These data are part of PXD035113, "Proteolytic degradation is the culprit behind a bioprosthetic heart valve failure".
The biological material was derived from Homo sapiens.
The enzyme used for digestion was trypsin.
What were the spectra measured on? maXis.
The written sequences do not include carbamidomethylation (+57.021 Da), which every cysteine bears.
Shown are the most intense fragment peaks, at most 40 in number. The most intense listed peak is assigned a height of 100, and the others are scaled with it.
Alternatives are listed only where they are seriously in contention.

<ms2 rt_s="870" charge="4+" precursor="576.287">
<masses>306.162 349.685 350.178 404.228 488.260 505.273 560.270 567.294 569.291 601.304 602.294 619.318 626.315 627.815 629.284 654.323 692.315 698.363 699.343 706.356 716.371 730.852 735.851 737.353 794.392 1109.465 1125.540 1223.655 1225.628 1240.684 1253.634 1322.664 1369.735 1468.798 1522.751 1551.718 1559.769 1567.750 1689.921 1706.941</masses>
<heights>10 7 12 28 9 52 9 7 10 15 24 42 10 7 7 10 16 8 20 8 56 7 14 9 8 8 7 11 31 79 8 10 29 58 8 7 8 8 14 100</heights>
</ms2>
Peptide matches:
* FWKDN[+0.9840]LQHKDSSVPNTGTAR 80%
Observed mass: 2301.119 Da
Annotation: 716.371 -> y7; 505.273 -> y5; 619.318 -> y6; 404.228 -> y4; 602.294 -> y6-NH3; 699.343 -> y7-NH3; 692.315 -> b5; 601.304 -> y6-H2O; 350.178 -> y7-NH3^2+; 306.162 -> a2; 698.363 -> y7-H2O; 349.685 -> y7-H2O^2+